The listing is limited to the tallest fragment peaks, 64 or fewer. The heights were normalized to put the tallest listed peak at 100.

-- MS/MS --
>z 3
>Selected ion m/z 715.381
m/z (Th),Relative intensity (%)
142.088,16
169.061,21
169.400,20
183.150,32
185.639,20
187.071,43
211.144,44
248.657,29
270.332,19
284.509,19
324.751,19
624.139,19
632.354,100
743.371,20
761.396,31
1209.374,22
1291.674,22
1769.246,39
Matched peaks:
169.06 b2-H2O
183.15 internal IP-CO
187.07 b2
211.14 internal IP
632.35 y6
761.40 y7
1291.67 y12
First choice: EGIPIIETSTLTQEGVMGLR
Confidence: 0.60
Not ruled out: nothing close

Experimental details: Sample source (organism): Caenorhabditis elegans. The sample: material: whole worm lysate, RNA bait pulldown; time: gravid adult; medium: NGM plates with E. coli HB101. The enzyme used for digestion was trypsin. The peptides were measured on Q Exactive. Peaks come from MaxQuant's processed lists, in which most multiply charged fragments are given as 1+.